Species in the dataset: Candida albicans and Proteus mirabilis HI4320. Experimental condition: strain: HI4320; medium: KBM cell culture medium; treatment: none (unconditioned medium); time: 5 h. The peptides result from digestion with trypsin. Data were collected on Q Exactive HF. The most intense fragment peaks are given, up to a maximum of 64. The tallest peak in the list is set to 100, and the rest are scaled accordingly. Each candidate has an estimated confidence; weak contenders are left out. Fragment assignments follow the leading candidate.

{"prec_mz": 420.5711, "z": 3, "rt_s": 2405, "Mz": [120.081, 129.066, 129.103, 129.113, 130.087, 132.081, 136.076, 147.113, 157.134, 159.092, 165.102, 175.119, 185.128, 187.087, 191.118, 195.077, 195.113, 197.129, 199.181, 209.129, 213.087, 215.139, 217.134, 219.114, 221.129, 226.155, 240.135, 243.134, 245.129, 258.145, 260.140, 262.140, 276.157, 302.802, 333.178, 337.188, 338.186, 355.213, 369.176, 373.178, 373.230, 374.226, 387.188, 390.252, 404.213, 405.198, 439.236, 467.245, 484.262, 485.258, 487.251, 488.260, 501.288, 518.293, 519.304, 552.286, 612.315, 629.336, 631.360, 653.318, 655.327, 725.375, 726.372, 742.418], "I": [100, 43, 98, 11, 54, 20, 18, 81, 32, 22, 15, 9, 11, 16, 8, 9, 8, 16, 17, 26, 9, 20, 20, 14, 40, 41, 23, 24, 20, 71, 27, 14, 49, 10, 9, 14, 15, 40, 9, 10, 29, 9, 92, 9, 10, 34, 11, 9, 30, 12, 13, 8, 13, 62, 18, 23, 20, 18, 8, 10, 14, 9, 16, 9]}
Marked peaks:
mz,ion
147.113,y1 +K
276.157,y2 +E
405.198,y3 +E
631.360,y5 +LI
226.155,b2 +KP
373.230,b3 +F
501.288,b4 +Q
629.336,b5 +Q
742.418,b6 +L
129.103,y1-H2O
130.087,y1-NH3
258.145,y2-H2O
387.188,y3-H2O
209.129,b2-NH3
355.213,b3-H2O
484.262,b4-NH3
612.315,b5-NH3
215.139,internal IE-CO
217.134,internal PF-CO
243.134,internal IE
245.129,internal PF
485.258,internal LIEE
120.081,imm F
Possible identities:
1. KPFQQLIEEK, confident, 99%
Elemental formula: C58H94N14O17
Theoretical neutral mass: 1258.6921 Da
Precursor mass error: -0.5 ppm
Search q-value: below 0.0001
Protein's organism: Proteus mirabilis
Precursor neutral mass: 1258.691 Da
Order taken from the database: K1-P2